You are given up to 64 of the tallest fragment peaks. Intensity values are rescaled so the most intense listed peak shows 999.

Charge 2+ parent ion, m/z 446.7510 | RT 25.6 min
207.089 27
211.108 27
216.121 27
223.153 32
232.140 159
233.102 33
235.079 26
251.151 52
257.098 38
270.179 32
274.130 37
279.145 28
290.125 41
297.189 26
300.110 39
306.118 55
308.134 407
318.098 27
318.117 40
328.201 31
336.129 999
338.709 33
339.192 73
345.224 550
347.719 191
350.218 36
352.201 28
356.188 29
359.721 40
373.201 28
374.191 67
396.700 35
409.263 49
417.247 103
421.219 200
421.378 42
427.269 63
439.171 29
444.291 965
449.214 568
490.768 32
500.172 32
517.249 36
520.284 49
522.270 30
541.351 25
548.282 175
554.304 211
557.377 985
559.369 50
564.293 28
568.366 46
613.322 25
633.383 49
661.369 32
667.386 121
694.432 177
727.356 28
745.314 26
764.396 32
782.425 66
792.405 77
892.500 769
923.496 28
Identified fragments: 232.140: y2, 345.224: y3, 444.291: y4, 557.377: y5, 694.432: y6, 347.719: y6++, 336.129: b3, 449.214: b4, 548.282: b5, 661.369: b6, 328.201: y3-NH3, 427.269: y4-NH3, 318.117: b3-H2O, 308.134: a3, 421.219: a4, 520.284: a5, 892.500: precursor, 223.153: int. HL-CO, 251.151: int. HL, 270.179: int. VIG, 350.218: int. HLV
Top hit: (pyro)-QSHLVIGR
ID confidence: 99%
Calculated monoisotopic mass: 891.4927 Da
Explained intensity: 77%
Backbone bonds with an ion: 5 of 7
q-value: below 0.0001
Protein match: UDP-N-acetylglucosamine--N-acetylmuramyl-(pentapeptide) pyrophosphoryl-undecaprenol N-acetylglucosamine transferase (murG, B8H091)
Residues whose order the peaks leave open: Q1-S2, G7-R8

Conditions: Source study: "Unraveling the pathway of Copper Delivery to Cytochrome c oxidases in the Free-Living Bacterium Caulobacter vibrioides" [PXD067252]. Species: Caulobacter vibrioides NA1000. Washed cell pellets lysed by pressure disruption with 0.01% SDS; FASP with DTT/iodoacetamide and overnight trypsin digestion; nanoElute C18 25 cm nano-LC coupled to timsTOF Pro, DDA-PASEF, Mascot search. Experimental condition: strain: NA1000; material: whole cells. Proteins were proteolysed with trypsin. The experiment used timsTOF Pro as its mass spectrometer.